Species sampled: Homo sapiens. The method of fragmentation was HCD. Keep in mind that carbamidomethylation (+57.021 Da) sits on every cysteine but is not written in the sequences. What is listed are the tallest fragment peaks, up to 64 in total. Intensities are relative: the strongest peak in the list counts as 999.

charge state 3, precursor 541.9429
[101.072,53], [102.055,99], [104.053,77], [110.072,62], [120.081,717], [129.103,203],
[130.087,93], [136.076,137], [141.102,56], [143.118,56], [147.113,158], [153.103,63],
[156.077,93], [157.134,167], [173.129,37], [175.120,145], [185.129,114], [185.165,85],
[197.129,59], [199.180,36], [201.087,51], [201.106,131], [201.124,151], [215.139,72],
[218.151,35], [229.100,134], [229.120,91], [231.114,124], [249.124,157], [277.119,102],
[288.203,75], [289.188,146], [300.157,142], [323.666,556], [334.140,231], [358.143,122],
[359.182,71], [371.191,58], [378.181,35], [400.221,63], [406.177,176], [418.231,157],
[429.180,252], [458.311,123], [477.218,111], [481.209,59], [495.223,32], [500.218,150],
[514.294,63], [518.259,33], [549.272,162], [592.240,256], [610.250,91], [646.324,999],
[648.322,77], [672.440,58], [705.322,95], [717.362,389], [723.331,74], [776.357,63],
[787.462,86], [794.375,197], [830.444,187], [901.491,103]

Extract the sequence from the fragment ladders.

The neutral mass is 1622.807 Da for the 3+ precursor at m/z 541.9429.

Start at 19.018 (water plus a proton) and follow the y series from the C-terminus:
y1 147.113: +128.095 = K
y2 218.151: +71.038 = A
y3 289.188: +71.037 = A
y4 418.231: +129.043 = E
y5 549.272: +131.041 = M
y6 646.324: +97.052 = P
y7 717.362: +71.038 = A
y8 830.444: +113.082 = L/I
y9 901.491: +71.047 = A
From: last y ion; to: whole peptide (MH+); difference: 722.32 = an unassigned stretch

b ions in order from the N-terminus, measured from a proton (1.007):
b2 277.119: +276.112 = a gap that may be E + F (this step gives no order)
b4 495.223: +218.104 = a gap that may be A + F (this step gives no order)
b5 610.250: +115.027 = D
b6 723.331: +113.081 = L/I
b7 794.375: +71.044 = A

Combined: (276.112 Da)(218.104 Da)DLALAPMEAAK. These steps give only the mass of each gap. Any L could be I.

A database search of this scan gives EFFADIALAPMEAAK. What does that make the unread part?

276.112 Da is EF, whose residues add up to 276.111.
218.104 Da is FA, whose residues add up to 218.106.
Calculated mass 1622.801 Da; observed 1622.807 Da.

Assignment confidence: very high, 99%
Peak identities: 102.055 a1, 104.053 imm. M, 120.081 imm. F, 129.103 y1-H2O, 130.087 y1-NH3, 147.113 y1, 157.134 int IA-CO, 185.129 int IA, 201.087 int EA, 201.106 y4-NH3++, 201.124 y2-NH3, 218.151 y2, 229.100 int PM, 229.120 int DI, 249.124 a2, 277.119 b2, 289.188 y3, 300.157 int ADI, 323.666 y6++, 334.140 int FAD, 358.143 int PME, 359.182 y7++, 371.191 int ADIA, 400.221 y4-H2O, 406.177 b3-H2O, 418.231 y4, 429.180 int APME, 477.218 b4-H2O, 481.209 int FFAD, 495.223 b4, 500.218 int PMEAA, 549.272 y5, 592.240 b5-H2O, 610.250 b5, 646.324 y6, 705.322 b6-H2O, 717.362 y7, 723.331 b6, 776.357 b7-H2O, 794.375 b7, 830.444 y8, 901.491 y9